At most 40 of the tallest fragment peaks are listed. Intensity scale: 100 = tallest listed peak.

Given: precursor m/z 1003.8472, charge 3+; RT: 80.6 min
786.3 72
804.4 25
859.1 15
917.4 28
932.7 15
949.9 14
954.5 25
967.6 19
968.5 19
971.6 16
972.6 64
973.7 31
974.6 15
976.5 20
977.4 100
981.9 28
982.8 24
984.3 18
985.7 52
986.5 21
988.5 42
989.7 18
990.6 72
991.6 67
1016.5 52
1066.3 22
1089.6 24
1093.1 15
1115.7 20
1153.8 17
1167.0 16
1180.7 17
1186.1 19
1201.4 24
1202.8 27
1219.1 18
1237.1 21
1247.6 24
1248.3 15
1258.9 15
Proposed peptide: unknown
Observed mass: 3008.520 Da

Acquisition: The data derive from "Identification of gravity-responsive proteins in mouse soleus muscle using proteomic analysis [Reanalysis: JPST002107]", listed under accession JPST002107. The sample analysed here came from Mus musculus. The protein sample was treated with trypsin for digestion. Peptides were fragmented with CID and the spectra were recorded on LTQ Orbitrap Elite. Low-resolution MS/MS; allow 0.5 m/z on fragment masses.